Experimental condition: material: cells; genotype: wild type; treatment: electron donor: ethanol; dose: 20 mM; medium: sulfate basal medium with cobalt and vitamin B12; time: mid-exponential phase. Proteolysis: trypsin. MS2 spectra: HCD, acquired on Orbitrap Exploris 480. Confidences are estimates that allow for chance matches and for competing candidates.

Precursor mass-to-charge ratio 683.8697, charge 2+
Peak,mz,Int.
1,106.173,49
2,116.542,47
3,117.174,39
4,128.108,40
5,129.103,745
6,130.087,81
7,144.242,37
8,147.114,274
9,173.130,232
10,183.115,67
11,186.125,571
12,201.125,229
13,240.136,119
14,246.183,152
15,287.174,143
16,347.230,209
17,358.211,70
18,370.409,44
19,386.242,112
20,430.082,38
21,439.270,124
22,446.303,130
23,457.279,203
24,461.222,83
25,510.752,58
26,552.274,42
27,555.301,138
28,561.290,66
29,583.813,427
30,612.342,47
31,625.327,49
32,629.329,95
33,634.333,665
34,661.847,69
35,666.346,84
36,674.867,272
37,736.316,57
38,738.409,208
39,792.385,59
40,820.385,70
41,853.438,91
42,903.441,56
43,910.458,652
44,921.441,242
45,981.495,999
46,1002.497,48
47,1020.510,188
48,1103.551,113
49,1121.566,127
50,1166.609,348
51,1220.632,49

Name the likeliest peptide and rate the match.
VTGKAGDYEVTVK (near certain)

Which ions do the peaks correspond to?
981.495 -> y9, 129.103 -> y1-H2O, 634.333 -> y12++, 910.458 -> y8, 186.125 -> int. GK, 583.813 -> y11++, 1166.609 -> y11, 147.114 -> y1, 674.867 -> p-H2O++, 921.441 -> b9, 173.130 -> a2, 201.125 -> b2, 347.230 -> y3, 738.409 -> y6, 457.279 -> b5, 1020.510 -> b10, 246.183 -> y2, 287.174 -> int. TGK, 555.301 -> y10++, 446.303 -> y4, 1121.566 -> b11, 439.270 -> b5-H2O, 240.136 -> b3-H2O, 1103.551 -> b11-H2O, 386.242 -> b4, 629.329 -> b7, 853.438 -> y7, 461.222 -> b9++, 130.087 -> y1-NH3, 358.211 -> int. TGKA, 183.115 -> b2-H2O, 792.385 -> b8, 510.752 -> b10++, 625.327 -> y12-H2O++, 1220.632 -> b12, 1002.497 -> b10-H2O, 552.274 -> b11-H2O++

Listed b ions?
b2, b4, b5, b7, b8, b9, b10, b11 and b12.

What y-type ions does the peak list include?
y1, y2, y3, y4, y6, y7, y8, y9, y10, y11 and y12.

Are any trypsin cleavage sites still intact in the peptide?
n = 1; after K4.

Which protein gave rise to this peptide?
Heterodisulfide reductase subunit A (C3Y92_17700, A0A4P6I4P8, Solidesulfovibrio carbinolicus), residues 83 to 95.